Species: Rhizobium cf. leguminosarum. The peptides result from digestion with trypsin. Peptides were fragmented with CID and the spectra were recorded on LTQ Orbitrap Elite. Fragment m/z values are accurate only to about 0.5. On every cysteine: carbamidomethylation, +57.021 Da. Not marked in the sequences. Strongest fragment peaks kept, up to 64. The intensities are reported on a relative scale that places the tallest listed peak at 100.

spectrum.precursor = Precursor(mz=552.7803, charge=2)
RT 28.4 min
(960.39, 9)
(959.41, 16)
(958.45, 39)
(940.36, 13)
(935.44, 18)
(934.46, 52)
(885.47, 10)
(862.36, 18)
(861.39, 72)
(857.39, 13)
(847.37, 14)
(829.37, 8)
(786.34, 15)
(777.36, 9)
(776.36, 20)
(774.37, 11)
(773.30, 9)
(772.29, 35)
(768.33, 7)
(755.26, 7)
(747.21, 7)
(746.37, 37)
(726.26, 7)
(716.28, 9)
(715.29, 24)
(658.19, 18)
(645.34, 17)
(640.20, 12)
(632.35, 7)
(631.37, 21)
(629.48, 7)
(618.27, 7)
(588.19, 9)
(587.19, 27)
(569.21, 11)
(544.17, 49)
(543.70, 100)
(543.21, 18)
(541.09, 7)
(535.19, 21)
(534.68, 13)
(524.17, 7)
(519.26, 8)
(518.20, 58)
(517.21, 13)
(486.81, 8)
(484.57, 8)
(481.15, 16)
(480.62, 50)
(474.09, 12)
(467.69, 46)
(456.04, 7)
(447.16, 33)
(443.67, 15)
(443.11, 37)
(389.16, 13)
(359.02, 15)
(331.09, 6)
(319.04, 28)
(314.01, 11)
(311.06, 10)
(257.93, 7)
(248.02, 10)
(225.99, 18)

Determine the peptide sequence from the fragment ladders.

The precursor, m/z 552.7803 with charge state 2+, has neutral mass 1103.546 Da.

Series: y; read from: C-terminus; start: water plus a proton (19.018):
y2 248.02: +229.00 = a gap (could be D + N, or K/Q + T, in either order)
y3 319.04: +71.02 = A
y4 447.16: +128.12 = K/Q
y5 518.20: +71.04 = A
y6 631.37: +113.17 = L/I
y7 746.37: +115.00 = D
y8 861.39: +115.02 = D
y9 960.39: +99.00 = V
The last y ion falls 144.16 short of MH+, which corresponds to a gap (could be G + S, in either order)

The b series is read from the N-terminus and starts from a proton (1.007):
b? 359.02: +358.01 = a gap, not read here
b? 474.09: +115.07 = D
b? 587.19: +113.10 = L/I
b? 658.19: +71.00 = A
b? 786.34: +128.15 = K/Q
b? 857.39: +71.05 = A
b? 958.45: +101.06 = T
Between the last b ion and the whole peptide (MH+ - H2O): 128.09 = K/Q

Together the steps give (144.16 Da)VDDLA(K/Q)AT(K/Q), with each open stretch written as its mass. Mass does not tell L from I, so L stands for either.

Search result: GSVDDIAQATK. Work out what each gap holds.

GS accounts for the 144.16 gap (calc. 144.053).
Whole peptide: calculated 1103.546 Da, measured 1103.546.

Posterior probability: 99%
Interpreted peaks:
precursor-18^2 543.70
y8 861.39
y5 518.20
y9^2 480.62
b10 958.45
y7 746.37
y4 447.16
y3 319.04
b6 587.19
y6 631.37
b7 658.19
b3-18 225.99
y8 13C 862.36
b10 13C 959.41
b4 359.02
b8 786.34
b9 857.39
b10-18 940.36
b7-18 640.20
b5 474.09
b6-18 569.21
y2 248.02
b6 13C 588.19
y9 960.39
y5 13C 519.26
a9 829.37
b5-18 456.04
b8-18 768.33
y10^2 524.17
y7 13C 747.21
y6 13C 632.35
a4 331.09